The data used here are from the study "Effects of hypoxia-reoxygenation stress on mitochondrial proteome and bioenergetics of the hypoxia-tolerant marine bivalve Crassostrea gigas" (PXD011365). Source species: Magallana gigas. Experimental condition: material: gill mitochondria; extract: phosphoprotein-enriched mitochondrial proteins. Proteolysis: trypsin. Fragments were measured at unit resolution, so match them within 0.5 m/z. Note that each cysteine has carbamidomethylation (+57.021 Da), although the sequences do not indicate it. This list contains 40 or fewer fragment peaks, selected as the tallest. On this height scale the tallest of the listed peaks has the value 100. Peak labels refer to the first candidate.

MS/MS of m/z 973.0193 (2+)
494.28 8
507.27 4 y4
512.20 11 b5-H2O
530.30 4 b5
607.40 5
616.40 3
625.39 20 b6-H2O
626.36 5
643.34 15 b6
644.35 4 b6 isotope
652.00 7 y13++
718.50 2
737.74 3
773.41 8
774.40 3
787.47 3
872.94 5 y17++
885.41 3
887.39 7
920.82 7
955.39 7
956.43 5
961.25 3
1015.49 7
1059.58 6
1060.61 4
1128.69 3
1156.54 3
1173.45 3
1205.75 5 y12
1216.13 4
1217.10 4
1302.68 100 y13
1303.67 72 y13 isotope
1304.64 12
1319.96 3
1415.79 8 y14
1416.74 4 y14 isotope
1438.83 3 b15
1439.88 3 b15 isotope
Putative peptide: TVISELPPSSTALAASICK
Estimated probability: 90%
Calculated mass: 1944.0238 Da | Bonds covered: 5 of 18 | Order taken from the database: T1-V2, I3-E5, P8-A15, S16-K19